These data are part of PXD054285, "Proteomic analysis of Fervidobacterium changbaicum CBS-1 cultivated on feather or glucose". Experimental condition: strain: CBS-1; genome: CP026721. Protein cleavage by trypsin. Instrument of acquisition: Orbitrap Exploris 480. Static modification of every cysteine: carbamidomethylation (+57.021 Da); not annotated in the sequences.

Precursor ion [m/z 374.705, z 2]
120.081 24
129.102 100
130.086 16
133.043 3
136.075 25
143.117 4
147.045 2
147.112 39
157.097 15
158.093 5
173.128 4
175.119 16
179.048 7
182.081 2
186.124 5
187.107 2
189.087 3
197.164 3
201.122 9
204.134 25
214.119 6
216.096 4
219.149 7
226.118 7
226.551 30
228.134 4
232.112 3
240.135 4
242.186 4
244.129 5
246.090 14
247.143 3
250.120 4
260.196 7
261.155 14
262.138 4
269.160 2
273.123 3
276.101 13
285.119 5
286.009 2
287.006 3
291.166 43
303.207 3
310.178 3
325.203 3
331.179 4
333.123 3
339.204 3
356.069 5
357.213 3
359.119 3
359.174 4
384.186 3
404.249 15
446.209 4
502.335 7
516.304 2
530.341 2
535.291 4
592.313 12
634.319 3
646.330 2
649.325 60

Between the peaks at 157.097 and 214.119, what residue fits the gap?
The distance between the peaks is 57.022, which fits the residue mass of glycine (G), 57.021.

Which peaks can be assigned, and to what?
a2 129.102, y1-17 130.086, y1 147.112, b2 157.097, int. IS-28 173.128, a3 186.124, y2-17 187.107, int. IS 201.122, y2 204.134, b3 214.119, int. GGM 246.090, y3 291.166, int. GGMI 359.174, y4 404.249, y5 535.291, y6 592.313

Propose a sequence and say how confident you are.
VGGMISGK (99%)

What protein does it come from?
Isoaspartyl dipeptidase (CBS1_05680, A0ABX5QS25), residues 181 to 188.